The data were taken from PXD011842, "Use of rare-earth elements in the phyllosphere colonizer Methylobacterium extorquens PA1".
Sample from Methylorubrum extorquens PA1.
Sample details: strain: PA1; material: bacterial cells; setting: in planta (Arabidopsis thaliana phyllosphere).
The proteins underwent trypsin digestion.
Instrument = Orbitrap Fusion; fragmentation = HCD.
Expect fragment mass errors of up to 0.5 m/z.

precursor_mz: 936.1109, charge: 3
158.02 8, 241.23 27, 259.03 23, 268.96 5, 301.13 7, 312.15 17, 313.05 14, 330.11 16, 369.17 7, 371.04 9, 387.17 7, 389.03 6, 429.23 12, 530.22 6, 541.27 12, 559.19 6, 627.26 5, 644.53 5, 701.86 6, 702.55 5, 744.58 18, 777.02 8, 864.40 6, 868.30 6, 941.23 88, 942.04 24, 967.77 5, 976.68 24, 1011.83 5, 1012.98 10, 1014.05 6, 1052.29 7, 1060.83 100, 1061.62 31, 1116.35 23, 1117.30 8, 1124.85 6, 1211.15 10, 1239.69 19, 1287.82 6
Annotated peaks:
158.02,b1
241.23,b2-H2O
259.03,b2
312.15,b3-H2O
330.11,b3
369.17,b4-H2O
387.17,b4
429.23,y4-NH3
559.19,b6
702.55,y6
864.40,y17++
941.23,y19++
976.68,y20++
1011.83,y21++
1060.83,y22++
1124.85,y23++
Candidate peptides:
1. (+43.01)-NTAGGDQPAAPGTVGAMNAAGHDQKLGEK	40%
Neutral mass: 2805.311 Da